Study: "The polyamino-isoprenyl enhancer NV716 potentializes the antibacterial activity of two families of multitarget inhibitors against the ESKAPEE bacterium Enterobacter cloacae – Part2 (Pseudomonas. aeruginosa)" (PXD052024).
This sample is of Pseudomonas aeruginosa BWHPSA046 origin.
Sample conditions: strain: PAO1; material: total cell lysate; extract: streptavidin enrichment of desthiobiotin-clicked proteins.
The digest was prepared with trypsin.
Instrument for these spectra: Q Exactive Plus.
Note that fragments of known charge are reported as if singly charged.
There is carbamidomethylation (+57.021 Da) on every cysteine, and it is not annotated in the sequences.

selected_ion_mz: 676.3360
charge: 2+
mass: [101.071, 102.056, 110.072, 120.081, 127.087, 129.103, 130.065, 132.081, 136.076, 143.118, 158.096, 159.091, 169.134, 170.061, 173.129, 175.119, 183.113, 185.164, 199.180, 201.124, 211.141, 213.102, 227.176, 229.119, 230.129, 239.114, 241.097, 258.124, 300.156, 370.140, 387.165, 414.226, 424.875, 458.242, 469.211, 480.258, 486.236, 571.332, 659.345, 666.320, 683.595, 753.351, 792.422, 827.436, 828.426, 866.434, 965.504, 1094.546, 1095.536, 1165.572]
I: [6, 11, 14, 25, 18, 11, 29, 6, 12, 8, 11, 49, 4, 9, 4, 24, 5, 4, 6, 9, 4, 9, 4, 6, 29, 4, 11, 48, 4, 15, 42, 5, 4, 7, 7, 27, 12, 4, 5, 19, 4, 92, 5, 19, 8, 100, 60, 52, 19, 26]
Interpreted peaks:
* 175.119 = y1+
* 480.258 = y4+
* 666.320 = y6+
* 753.351 = y7+
* 866.434 = y8+
* 965.504 = y9+
* 1094.546 = y10+
* 258.124 = b2+
* 387.165 = b3+
* 486.236 = b4+
* 230.129 = a2+
* 458.242 = a4+
* 173.129 = internal LS-CO
* 183.113 = internal LS-H2O
* 201.124 = internal LS
* 229.119 = internal EV
* 300.156 = internal AEV
* 102.056 = immonium E
* 120.081 = immonium F
* 159.091 = immonium W
Top candidate: WAEVLSADAFSR
Probability: 99%
Could also be: none found
Chemical formula: C61H90N16O19; Theoretical neutral mass: 1350.6568 Da; Mass error: +0.5 ppm; Precursor neutral mass: 1350.657 Da; Order taken from the database: W1-A2, A7-D8, A9-S11